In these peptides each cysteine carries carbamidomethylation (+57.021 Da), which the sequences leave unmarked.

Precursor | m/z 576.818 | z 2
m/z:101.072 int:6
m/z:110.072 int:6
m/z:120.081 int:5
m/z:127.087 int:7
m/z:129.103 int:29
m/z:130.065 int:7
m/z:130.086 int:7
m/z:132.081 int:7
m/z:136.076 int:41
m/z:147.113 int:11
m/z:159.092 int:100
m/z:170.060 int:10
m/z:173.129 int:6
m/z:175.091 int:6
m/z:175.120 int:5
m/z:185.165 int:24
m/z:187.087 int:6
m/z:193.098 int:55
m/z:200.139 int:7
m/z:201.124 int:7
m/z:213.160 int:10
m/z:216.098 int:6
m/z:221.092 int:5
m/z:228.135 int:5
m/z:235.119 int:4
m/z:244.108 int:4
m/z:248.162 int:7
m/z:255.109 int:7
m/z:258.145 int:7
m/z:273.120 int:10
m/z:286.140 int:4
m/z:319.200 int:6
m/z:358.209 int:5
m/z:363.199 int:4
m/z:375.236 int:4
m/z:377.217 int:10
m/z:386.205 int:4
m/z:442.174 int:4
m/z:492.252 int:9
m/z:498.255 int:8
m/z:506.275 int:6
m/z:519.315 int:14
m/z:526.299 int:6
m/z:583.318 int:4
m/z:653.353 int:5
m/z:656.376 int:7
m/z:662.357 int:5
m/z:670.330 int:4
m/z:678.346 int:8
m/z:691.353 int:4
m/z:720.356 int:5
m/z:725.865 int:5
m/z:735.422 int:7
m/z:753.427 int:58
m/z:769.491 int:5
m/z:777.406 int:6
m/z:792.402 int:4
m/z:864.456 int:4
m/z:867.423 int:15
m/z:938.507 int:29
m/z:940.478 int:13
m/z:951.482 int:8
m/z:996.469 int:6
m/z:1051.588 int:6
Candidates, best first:
1) VLYVSESLSR (prob. 99%)
Molecular formula: C51H85N13O17
Monoisotopic mass: 1151.6186 Da
Bond coverage: 5 of 9
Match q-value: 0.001
Neutral mass: 1151.621 Da
Residues whose order the peaks leave open: V1-L2, S5-S7, L8-S9
Labelled peaks: 136.076 = Y immonium, 175.120 = y1, 185.165 = a2, 213.160 = b2, 358.209 = b3-H2O, 375.236 = y3, 678.346 = y6, 777.406 = y7, 940.478 = y8

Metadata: Digested with trypsin. The technique used to fragment the peptides was HCD.